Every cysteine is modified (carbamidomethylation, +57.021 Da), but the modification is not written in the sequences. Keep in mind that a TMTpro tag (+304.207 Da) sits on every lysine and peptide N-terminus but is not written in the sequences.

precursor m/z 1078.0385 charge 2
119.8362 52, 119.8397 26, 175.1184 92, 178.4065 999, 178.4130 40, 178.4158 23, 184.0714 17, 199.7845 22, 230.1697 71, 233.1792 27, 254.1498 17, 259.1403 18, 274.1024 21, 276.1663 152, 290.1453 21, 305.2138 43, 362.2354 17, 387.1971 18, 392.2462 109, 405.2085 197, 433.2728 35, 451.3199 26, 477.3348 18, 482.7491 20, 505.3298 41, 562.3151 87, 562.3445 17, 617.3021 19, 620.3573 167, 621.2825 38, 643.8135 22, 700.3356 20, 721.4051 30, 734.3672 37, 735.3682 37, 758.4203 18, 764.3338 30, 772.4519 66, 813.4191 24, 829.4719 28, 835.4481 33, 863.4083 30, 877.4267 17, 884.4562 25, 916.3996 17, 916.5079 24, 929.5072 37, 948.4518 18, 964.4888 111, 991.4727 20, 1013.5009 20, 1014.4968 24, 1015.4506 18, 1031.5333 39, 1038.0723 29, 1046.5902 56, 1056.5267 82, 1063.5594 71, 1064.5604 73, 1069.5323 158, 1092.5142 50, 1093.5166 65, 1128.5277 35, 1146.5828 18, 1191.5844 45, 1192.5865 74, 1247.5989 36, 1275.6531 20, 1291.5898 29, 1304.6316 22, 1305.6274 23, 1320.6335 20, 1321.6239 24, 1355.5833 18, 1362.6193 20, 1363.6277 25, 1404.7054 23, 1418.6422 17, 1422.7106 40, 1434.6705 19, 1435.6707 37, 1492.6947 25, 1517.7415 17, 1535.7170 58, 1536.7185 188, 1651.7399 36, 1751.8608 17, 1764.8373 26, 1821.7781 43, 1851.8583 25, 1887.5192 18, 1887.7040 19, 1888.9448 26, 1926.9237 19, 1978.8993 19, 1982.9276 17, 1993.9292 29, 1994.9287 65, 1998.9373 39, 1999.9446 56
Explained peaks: 175.1184: y1; 259.1403: y2-NH3; 276.1663: y2; 305.2138: cleaved tag; 387.1971: y3-H2O; 392.2462: b1; 405.2085: y3; 477.3348: a2; 505.3298: b2; 620.3573: b3; 621.2825: y5; 721.4051: b4; 734.3672: y6; 835.4481: b5; 863.4083: y7; 964.4888: b6; 991.4727: y8; 1063.5594: b7; 1064.5604: b7 isotope; 1069.5323: precursor-NH3++; 1092.5142: y9; 1093.5166: y9 isotope; 1191.5844: y10; 1320.6335: y11; 1434.6705: y12; 1535.7170: y13
Proposed peptide: SLDTNEVTQEITDETR 0.99
Mass error: +0.5 ppm
Backbone bonds with an ion: 14 of 15
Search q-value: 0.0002
Organism: Homo sapiens
Neutral mass: 2154.062 Da

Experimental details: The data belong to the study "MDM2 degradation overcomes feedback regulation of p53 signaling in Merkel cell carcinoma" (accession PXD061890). Sample species: Homo sapiens. The peptides come from proteins digested with trypsin. Acquired on Orbitrap Fusion Lumos with HCD.